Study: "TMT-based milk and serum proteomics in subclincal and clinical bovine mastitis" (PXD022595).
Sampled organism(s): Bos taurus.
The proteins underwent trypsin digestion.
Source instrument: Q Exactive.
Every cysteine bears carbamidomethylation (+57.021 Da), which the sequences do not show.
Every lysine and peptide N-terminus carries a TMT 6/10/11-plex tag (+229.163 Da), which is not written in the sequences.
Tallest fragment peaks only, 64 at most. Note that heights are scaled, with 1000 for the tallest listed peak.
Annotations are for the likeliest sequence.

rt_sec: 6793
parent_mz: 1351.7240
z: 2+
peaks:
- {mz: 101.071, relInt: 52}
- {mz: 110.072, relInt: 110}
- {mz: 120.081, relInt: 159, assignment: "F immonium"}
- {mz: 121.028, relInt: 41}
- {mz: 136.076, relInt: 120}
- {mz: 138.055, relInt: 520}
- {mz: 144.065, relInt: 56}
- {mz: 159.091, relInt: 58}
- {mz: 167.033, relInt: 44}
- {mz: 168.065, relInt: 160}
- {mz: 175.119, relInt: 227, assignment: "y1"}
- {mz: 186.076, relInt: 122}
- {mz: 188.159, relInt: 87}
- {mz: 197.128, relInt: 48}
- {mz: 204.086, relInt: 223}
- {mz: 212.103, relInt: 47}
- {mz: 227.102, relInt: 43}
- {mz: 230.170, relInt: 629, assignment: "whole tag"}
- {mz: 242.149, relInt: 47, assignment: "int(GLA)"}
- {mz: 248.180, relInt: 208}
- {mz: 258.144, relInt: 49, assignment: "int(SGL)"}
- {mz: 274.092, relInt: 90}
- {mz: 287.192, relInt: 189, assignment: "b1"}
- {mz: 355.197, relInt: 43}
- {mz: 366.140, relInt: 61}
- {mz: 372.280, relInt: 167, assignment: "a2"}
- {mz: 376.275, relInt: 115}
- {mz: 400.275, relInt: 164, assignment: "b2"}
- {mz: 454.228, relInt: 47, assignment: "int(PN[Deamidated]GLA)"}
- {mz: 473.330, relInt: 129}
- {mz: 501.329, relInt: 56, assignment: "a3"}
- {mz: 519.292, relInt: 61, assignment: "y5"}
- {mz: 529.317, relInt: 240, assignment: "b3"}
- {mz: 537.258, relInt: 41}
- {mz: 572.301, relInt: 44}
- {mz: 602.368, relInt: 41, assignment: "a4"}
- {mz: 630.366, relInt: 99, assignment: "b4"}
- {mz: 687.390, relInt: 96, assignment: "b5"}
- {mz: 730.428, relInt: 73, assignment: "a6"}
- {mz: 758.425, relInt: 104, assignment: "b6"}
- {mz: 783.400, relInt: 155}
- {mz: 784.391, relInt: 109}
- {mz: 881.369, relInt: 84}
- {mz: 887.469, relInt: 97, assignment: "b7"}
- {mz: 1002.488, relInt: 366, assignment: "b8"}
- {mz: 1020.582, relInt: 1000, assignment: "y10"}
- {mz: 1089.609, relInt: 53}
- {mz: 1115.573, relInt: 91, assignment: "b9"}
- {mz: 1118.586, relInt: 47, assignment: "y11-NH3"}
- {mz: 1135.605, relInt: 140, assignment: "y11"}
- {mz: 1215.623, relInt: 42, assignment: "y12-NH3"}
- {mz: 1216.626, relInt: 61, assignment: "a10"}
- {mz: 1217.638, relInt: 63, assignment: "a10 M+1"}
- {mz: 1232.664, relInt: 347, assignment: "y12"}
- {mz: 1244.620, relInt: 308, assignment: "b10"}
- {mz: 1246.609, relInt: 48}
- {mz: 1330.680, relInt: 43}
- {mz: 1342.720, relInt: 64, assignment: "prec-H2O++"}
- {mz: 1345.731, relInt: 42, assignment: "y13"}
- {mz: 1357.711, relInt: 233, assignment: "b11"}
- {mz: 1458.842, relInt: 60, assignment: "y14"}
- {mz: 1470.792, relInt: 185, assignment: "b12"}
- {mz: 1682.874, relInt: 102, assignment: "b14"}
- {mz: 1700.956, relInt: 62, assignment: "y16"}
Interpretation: GIETGAEDLEILPN[Deamidated]GLAFISSGLR
Match probability: 99%
Modifications: deamidation on N14; Molecular formula: C117[13C]4H197N28[15N]O40; Calculated mass: 2701.4377 Da; Protein's organism: Bos taurus; Stretches of unproven order: G15-I19, S20-L23